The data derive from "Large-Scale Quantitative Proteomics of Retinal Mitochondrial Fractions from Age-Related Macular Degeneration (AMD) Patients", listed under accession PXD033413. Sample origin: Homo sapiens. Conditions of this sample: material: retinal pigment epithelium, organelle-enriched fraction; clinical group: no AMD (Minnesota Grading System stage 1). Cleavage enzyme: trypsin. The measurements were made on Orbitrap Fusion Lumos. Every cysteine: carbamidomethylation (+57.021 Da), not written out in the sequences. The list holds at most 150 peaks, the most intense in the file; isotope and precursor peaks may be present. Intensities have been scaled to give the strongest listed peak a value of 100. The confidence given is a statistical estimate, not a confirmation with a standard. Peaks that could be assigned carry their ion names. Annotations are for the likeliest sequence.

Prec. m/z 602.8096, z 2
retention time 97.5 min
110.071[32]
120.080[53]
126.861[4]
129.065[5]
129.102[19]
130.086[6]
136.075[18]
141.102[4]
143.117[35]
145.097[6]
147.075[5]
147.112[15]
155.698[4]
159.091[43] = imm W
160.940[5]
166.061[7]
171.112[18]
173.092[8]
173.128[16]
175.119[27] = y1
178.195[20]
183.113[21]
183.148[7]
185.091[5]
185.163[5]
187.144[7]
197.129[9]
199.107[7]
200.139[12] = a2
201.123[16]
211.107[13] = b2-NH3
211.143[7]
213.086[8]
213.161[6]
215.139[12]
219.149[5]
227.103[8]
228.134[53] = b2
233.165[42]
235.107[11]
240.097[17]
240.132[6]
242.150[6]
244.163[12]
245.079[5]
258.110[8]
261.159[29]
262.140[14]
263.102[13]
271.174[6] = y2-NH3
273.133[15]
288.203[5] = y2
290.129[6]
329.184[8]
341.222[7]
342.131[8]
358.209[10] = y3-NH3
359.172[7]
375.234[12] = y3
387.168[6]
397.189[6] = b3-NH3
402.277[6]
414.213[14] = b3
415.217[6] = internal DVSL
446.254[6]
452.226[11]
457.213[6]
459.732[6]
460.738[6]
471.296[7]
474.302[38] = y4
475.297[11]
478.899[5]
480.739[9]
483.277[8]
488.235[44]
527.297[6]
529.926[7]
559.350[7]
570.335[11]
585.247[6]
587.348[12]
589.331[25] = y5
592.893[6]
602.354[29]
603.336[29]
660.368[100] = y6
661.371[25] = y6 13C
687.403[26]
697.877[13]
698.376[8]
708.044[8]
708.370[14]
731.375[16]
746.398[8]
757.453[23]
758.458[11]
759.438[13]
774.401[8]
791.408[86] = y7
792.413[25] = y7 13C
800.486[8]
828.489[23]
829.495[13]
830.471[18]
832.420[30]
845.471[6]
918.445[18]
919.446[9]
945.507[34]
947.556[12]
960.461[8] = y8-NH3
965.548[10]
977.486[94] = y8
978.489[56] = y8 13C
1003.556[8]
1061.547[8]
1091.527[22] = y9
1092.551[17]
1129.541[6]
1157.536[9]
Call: INWMADVSLR, probability 0.99
PTMs: none | Calculated mass: 1203.6070 Da | Explained intensity: 36% | Cleavages seen: 9 of 9 | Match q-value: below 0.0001 | Protein: Malonyl-CoA decarboxylase, mitochondrial (MLYCD, O95822) | Protein's organism: Homo sapiens | Neutral mass: 1203.605 Da
Probably mixed in: AVLSAEQLRDEEVHAGLGELLR, 4+, precursor 602.07. Ions: b2 171.112, y5 587.348, y7 757.453, y8 828.489, y9 965.548